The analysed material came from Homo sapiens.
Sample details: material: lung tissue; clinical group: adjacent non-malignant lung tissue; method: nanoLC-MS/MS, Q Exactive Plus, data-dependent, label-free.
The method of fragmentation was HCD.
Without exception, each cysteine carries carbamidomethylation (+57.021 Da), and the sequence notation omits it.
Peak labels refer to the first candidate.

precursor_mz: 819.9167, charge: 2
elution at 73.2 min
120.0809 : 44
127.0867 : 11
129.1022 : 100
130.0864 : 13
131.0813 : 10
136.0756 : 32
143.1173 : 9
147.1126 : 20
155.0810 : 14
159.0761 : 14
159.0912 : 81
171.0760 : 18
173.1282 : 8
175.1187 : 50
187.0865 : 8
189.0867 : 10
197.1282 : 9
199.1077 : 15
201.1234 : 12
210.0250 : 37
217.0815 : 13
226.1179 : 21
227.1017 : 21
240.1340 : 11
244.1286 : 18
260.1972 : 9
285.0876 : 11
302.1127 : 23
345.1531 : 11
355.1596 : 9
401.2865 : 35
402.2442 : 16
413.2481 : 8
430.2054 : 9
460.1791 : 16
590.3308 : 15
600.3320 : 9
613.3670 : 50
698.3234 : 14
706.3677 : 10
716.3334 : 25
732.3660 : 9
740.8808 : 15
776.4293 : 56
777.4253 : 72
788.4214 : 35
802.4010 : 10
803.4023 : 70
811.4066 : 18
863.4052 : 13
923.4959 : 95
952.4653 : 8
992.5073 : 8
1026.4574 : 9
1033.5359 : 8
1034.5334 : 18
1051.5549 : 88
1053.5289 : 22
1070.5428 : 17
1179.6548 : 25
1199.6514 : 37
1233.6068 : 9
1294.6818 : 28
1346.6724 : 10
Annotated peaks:
ion	m/z
y1	175.1187
y3	401.2865
y5	613.3670
y6	776.4293
y7	923.4959
y8	1051.5549
y9	1179.6548
y9++	590.3308
y10	1294.6818
y11++	740.8808
b2	159.0761
b3	345.1531
b4	460.1791
b6	716.3334
b7	863.4052
b8	1026.4574
y8-H2O	1033.5359
y8-NH3	1034.5334
y11-NH3++	732.3660
b6-H2O	698.3234
a2	131.0813
parent-NH3++	811.4066
int. DK	244.1286
int. WD	302.1127
int. WDK	430.2054
F immonium	120.0809
Y immonium	136.0756
W immonium	159.0912
Best hit: SAWDKQFYPDLIR (almost certain)
Modifications: none
Elemental formula: C77H111N19O21
Mass error: -0.8 ppm
Backbone bonds with an ion: 9 of 12
Source protein: Methanethiol oxidase (SELENBP1, Q13228)
Taxon: Homo sapiens
Neutral mass: 1637.819 Da